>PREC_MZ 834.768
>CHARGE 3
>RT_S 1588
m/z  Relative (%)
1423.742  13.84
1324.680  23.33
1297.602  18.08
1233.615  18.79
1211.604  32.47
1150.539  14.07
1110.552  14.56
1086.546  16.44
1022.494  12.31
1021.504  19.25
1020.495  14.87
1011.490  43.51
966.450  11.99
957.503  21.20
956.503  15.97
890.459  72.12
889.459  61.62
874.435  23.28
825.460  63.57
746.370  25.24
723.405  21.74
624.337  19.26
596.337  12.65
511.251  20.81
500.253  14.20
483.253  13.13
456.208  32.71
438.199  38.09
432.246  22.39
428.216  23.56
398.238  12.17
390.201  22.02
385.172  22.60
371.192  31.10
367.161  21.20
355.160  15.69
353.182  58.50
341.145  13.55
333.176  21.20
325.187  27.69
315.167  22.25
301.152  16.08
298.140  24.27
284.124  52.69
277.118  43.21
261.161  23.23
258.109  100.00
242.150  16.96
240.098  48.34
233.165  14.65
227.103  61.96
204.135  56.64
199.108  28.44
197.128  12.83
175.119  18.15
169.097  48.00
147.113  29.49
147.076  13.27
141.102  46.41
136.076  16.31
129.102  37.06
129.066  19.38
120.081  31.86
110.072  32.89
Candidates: no confident match
Precursor neutral mass: 2501.282 Da

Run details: Peptides were produced with trypsin as the protease. Run on Q Exactive.